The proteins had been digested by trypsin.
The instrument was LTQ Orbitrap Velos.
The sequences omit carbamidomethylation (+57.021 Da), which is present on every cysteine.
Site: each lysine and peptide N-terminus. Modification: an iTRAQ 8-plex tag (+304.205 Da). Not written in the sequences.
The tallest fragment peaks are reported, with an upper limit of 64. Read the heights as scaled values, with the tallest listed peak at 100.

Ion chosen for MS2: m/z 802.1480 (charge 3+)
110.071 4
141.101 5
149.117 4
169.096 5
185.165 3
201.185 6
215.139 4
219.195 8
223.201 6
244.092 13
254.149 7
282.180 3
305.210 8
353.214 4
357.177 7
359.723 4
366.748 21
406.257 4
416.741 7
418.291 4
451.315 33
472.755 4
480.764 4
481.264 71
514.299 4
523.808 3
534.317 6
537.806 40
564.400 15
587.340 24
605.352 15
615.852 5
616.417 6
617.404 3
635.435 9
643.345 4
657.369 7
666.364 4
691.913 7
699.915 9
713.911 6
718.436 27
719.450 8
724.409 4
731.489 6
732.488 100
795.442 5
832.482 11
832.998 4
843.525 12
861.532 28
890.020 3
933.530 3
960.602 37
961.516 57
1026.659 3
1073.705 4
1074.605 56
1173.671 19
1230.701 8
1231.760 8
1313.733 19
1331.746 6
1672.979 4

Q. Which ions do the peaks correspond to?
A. 451.315 [y1 +K], 564.400 [y2 +L], 635.435 [y3 +A], 732.488 [y4 +P], 366.748 [y4^2+], 861.532 [y5 +E], 960.602 [y6 +V], 1231.760 [y9 +GTL], 406.257 [b1 +T], 534.317 [b2 +Q], 605.352 [b3 +A], 718.436 [b4 +I], 832.482 [b5 +N], 961.516 [b6 +E], 1074.605 [b7 +L], 1173.671 [b8 +V], 1230.701 [b9 +G], 1331.746 [b10 +T], 843.525 [y5-H2O], 587.340 [b3-H2O], 1313.733 [b10-H2O], 933.530 [a6], 141.101 [internal-PA-CO], 169.096 [internal-PA], 215.139 [internal-TL], 244.092 [internal-NE], 282.180 [internal-PAL], 357.177 [internal-INE], 305.210 [tag ion]

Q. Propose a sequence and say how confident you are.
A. TQAINELVGTLVEPALK (confidence 0.99)

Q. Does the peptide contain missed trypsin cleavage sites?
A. No site was missed.

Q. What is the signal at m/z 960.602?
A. m/z 960.602 is assigned as y6, that is, the last 6 residues (VEPALK), charge 1+.

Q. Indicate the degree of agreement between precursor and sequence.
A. Compared with the calculated m/z (802.1472), the error amounts to +1.0 ppm.

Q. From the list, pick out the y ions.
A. y1, y2, y3, y4, y5, y6 and y9.